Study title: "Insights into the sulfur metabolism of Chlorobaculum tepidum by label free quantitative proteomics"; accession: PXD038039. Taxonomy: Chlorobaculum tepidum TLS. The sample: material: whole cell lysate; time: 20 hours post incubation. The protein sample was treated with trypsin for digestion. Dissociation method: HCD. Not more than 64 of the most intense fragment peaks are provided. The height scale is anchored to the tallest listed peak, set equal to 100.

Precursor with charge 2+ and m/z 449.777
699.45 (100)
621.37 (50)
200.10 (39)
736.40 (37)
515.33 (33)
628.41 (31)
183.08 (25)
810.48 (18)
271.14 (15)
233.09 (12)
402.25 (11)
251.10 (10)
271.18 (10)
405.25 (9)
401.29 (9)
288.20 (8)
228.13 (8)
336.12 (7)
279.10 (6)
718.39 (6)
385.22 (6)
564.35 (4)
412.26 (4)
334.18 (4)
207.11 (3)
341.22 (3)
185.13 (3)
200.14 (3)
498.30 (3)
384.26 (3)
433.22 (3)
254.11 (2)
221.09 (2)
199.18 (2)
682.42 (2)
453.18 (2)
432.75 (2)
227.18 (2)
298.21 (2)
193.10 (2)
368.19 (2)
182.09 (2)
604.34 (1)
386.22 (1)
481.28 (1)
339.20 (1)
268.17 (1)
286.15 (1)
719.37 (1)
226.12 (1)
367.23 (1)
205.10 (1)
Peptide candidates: {"AQAILNIR": "99%"}
Mods: none; Theoretical neutral mass: 897.5396 Da; Explained intensity: 64%; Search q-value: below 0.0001; Neutral mass: 897.539 Da
Matched peaks: 182.09 (b2-H2O), 183.08 (b2-NH3), 185.13 (internal AI), 199.18 (internal IL-CO), 200.10 (b2), 200.14 (internal LN-CO), 227.18 (internal IL), 228.13 (internal LN), 254.11 (b3-NH3), 271.14 (b3), 271.18 (y2-NH3), 288.20 (y2), 298.21 (internal AIL), 341.22 (internal ILN), 385.22 (y3-NH3), 402.25 (y3), 412.26 (internal AILN), 498.30 (y4-NH3), 515.33 (y4), 628.41 (y5), 682.42 (y6-NH3), 699.45 (y6), 810.48 (y7-NH3)
Probably co-isolated: YDGYLLR (2+, m/z 450.23): 279.10 (b2), 336.12 (b3), 401.29 (y3), 564.35 (y4), 621.37 (y5), 736.40 (y6)